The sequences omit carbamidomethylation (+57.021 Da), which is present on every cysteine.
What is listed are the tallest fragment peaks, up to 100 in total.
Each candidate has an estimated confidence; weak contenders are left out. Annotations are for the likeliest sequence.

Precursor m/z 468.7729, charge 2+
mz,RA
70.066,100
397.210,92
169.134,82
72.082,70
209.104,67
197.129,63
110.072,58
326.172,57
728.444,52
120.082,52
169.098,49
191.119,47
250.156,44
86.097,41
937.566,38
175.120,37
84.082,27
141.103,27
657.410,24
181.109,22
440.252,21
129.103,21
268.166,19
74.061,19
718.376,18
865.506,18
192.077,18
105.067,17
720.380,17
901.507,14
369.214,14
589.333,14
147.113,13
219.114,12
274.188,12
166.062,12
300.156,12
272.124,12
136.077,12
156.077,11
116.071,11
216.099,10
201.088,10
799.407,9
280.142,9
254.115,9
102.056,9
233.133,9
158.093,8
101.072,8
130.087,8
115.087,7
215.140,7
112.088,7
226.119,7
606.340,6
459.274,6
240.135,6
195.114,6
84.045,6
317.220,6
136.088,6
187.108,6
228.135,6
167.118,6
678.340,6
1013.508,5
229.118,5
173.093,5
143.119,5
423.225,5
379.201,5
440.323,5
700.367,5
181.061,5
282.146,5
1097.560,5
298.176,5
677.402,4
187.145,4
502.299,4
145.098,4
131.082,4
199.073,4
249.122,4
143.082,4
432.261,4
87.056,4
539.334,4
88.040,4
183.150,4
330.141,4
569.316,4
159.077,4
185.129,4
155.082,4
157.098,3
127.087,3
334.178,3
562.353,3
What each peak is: 86.097 Imm-L/I, 110.072 Imm-H, 112.088 Imm-R-NH3, 158.093 y1-NH3, 175.120 y1, 181.109 a2, 209.104 b2, 280.142 b3, 657.410 y7, 728.444 y8, 865.506 y9
Interpretation: AHAGGLAALR
ID confidence: probable, 90%
Modified residues: none
Formula: C40H69N15O11
Calculated monoisotopic mass: 935.5301 Da
Bond coverage: 4 of 9
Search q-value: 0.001
Source protein: Bifunctional NAD(P)H-hydrate repair enzyme (nnr, A0ABY3Z4M9)
Taxon: Streptomyces rimosus

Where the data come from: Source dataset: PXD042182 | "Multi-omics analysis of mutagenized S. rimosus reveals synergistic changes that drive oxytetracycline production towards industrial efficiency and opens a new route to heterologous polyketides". This one is from Streptomyces rimosus subsp. rimosus. Enzyme used for proteolysis: trypsin. The experiment used Q Exactive HF as its mass spectrometer. Peaks come from MaxQuant's processed lists, in which most multiply charged fragments are given as 1+.